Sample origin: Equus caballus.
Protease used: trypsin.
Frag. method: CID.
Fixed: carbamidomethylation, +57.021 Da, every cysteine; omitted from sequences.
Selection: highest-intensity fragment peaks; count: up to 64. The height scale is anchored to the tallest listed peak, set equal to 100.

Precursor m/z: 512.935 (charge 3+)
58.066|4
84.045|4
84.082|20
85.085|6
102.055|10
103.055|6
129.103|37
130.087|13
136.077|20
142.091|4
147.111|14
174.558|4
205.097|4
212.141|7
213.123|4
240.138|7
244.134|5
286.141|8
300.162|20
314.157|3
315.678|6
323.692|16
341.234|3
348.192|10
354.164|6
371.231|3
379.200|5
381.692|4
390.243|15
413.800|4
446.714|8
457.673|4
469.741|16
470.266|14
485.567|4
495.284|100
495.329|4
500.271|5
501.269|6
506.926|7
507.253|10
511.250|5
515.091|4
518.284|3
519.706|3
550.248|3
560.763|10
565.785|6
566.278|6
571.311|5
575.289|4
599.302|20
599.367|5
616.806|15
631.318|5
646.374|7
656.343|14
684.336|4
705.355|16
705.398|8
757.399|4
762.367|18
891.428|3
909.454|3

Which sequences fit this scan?
ARIEEYEKELEK [confident]

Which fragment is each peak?
84.045 is E-H2O immonium, 102.055 is E immonium, 129.103 is y1-H2O, 130.087 is y1-NH3, 136.077 is Y immonium, 147.111 is y1, 300.162 is b5 2+, 323.692 is y5 2+, 341.234 is b3, 371.231 is y3-H2O, 381.692 is b6 2+, 469.741 is y7 2+, 470.266 is b4, 500.271 is y4-H2O, 506.926 is precursor-H2O 3+, 507.253 is precursor-NH3 3+, 518.284 is y4, 550.248 is internal-EYEK, 565.785 is b9-H2O 2+, 566.278 is b9-NH3 2+, 631.318 is b10 2+, 646.374 is y5, 757.399 is y6-H2O, 762.367 is b6, 891.428 is b7